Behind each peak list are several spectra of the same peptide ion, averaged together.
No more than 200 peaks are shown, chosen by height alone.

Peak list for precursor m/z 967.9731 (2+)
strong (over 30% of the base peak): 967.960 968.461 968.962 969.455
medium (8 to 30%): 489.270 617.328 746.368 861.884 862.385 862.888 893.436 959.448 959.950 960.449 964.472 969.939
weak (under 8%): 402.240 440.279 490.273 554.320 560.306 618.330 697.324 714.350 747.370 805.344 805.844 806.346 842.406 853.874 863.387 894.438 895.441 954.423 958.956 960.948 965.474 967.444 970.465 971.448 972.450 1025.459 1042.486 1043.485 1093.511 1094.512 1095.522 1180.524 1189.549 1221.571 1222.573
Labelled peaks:
  402.240 y3
  489.270 y4
  560.306 y5
  617.328 y6
  746.368 y7
  893.436 y8
  964.472 y9
  1093.511 y10
  1221.571 y11
  805.344 y14^2+
  861.884 y15^2+
  440.279 b4
  554.320 b5
  714.350 b6
  842.406 b7
  971.448 b8
  1042.486 b9
  1189.549 b10
  697.324 b6-17
  954.423 b8-17
  1025.459 b9-17
  958.956 prec-18^2+
  959.448 prec-17^2+
  967.960 prec^2+
  490.273 y4 isotope
  618.330 y6 isotope
  747.370 y7 isotope
  805.844 y14^2+ isotope
  806.346 y14^2+ 2nd isotope
  862.385 y15^2+ isotope
  862.888 y15^2+ 2nd isotope
  863.387 y15^2+ 3rd isotope
  894.438 y8 isotope
  895.441 y8 2nd isotope
  959.950 prec-17^2+ isotope
  960.449 prec-17^2+ 2nd isotope
  960.948 prec-17^2+ 3rd isotope
  965.474 y9 isotope
  968.461 prec^2+ isotope
  968.962 prec^2+ 2nd isotope
  969.455 prec^2+ 3rd isotope
  972.450 b8 isotope
  1043.485 b9 isotope
  1094.512 y10 isotope
  1095.522 y10 2nd isotope
  1222.573 y11 isotope
Top hit: VILNNC[Carbamidomethyl]QEAFEGASNLR [0.99]
PTMs: carbamidomethylation on C6; Monoisotopic mass: 1933.9316 Da; Intensity explained: 94%; Bond coverage: 13 of 16

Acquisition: Species of origin: Zea mays. Fragmentation by CID.